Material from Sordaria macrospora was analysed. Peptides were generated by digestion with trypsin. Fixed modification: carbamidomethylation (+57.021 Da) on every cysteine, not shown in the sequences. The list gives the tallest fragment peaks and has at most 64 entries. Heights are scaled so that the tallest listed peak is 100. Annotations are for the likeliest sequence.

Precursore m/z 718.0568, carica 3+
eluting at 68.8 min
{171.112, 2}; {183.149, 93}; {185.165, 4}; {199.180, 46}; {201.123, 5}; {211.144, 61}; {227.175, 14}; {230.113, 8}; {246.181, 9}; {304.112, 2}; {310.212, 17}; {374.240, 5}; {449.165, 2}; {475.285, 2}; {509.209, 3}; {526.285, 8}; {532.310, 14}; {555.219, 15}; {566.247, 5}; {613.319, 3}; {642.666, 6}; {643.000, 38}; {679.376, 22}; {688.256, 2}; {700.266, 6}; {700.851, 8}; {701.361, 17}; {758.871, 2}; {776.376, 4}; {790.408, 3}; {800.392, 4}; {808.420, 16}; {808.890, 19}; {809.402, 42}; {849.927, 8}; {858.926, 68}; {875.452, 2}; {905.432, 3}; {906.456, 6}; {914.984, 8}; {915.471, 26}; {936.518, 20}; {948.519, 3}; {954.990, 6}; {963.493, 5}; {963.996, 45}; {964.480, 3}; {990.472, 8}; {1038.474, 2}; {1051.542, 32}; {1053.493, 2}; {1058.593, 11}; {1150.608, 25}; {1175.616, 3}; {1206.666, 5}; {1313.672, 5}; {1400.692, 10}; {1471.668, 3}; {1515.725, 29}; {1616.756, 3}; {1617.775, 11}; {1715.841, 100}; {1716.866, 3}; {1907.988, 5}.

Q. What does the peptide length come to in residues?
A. A total of 20 residues.

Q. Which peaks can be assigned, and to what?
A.
1715.841,y16
183.149,internal LP-CO
211.144,internal LP
199.180,a2
1051.542,y10
1515.725,y14
1150.608,y11
679.376,y7
936.518,y9
808.890,y15(2+)
310.212,internal PIV
808.420,y8
227.175,b2
532.310,y6
1400.692,y13
246.181,y2
526.285,internal PIVTD
700.851,y13(2+)
230.113,internal TGA
642.666,y18(3+)
954.990,y18-NH3(2+)
906.456,y17-NH3(2+)
1907.988,y18-H2O
963.493,y18(2+)
1313.672,y12
201.123,internal VT
374.240,y4
1616.756,y15
790.408,y8-H2O
613.319,internal PIVTDS
475.285,y5
304.112,internal TDS
171.112,internal AV

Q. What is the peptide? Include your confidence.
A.
- LLPIVTDSYVDKEFGTGAVK | confident, 99%